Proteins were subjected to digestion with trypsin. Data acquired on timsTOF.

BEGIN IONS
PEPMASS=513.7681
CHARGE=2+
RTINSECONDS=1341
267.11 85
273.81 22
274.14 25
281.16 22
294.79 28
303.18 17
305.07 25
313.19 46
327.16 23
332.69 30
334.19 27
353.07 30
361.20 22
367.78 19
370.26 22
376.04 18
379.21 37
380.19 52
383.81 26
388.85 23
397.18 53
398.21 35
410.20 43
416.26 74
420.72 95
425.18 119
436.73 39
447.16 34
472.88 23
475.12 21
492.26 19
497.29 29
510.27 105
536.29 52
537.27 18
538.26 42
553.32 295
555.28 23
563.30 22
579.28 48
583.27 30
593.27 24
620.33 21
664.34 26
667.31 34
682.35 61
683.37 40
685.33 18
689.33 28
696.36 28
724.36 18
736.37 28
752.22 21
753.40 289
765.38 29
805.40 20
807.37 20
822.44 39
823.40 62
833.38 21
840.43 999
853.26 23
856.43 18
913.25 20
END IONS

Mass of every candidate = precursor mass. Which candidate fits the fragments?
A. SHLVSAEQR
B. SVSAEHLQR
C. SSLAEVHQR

B
How many b and y ions match? 2 for A, 9 for B and 2 for C.

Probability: 0.99
Peak identities: internal EH (267.11); b3 (274.14); y2 (303.18); b4-18 (327.16); internal HLQ (379.21); y3 (416.26); y7^2 (420.72); internal SAEH (425.18); y4-17 (536.29); y4 (553.32); b6-18 (593.27); y5-18 (664.34); y5 (682.35); a7 (696.36); b7 (724.36); y6-17 (736.37); y6 (753.40); y7-17 (823.40); y7 (840.43)